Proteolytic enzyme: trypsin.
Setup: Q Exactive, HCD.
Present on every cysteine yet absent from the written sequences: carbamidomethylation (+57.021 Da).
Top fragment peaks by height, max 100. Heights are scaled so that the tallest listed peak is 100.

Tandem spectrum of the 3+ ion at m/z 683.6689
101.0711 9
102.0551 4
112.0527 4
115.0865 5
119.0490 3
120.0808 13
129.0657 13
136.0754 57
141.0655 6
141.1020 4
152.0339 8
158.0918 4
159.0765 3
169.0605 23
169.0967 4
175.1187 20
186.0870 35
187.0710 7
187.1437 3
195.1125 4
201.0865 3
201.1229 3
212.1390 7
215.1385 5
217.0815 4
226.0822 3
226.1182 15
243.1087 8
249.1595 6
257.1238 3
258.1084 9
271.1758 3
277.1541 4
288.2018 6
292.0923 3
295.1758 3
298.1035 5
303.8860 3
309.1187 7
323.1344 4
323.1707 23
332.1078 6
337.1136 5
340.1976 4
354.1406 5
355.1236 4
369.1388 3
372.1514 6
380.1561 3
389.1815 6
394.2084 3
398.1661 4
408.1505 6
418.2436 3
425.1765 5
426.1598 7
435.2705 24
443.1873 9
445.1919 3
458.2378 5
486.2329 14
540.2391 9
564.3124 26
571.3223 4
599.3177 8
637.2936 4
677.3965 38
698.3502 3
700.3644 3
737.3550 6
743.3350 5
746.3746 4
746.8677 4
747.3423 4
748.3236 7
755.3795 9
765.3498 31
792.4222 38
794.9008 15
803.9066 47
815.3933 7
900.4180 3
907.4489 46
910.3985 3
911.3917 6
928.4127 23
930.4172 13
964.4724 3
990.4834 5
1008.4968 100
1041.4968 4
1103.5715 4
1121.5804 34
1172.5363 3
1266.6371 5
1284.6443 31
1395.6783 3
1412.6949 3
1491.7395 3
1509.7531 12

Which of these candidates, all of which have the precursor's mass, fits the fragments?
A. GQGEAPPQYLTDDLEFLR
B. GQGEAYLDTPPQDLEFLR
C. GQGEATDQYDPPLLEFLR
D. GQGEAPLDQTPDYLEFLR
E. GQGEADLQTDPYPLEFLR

Select A (GQGEAPPQYLTDDLEFLR). How many b and y ions does each candidate match? 23 for A, 11 for B, 10 for C, 13 for D and 11 for E.

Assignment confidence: confident, 99%
Labelled peaks:
101.0711: imm. Q
102.0551: imm. E
120.0808: imm. F
136.0754: imm. Y
141.1020: int AP-CO
158.0918: a2
159.0765: int GE-CO
169.0605: b2-NH3
169.0967: int AP
175.1187: y1
186.0870: b2
187.0710: int GE
187.1437: int LT-CO
195.1125: int PP
201.0865: int EA
215.1385: int LT
217.0815: int TD
226.0822: b3-NH3
226.1182: int PQ
243.1087: b3
249.1595: int YL-CO
258.1084: int GEA
271.1758: y2-NH3
277.1541: int YL
288.2018: y2
323.1707: int PPQ
332.1078: int TDD
354.1406: b4-H2O
355.1236: b4-NH3
372.1514: b4
389.1815: int PQY
394.2084: int APPQ
418.2436: y3-NH3
425.1765: b5-H2O
426.1598: b5-NH3
435.2705: y3
443.1873: b5
445.1919: int LTDD
486.2329: int PPQY
540.2391: b6
564.3124: y4
599.3177: int PPQYL
637.2936: b7
677.3965: y5
700.3644: int PPQYLT
737.3550: a8
746.3746: y12-H2O 2+
746.8677: y12-NH3 2+
747.3423: b8-H2O
748.3236: b8-NH3
755.3795: y12 2+
765.3498: b8
792.4222: y6
794.9008: y13-H2O 2+
803.9066: y13 2+
900.4180: a9
907.4489: y7
910.3985: b9-H2O
911.3917: b9-NH3
928.4127: b9
990.4834: y8-H2O
1008.4968: y8
1041.4968: b10
1103.5715: y9-H2O
1121.5804: y9
1266.6371: y10-H2O
1284.6443: y10
1395.6783: y11-NH3
1412.6949: y11
1491.7395: y12-H2O
1509.7531: y12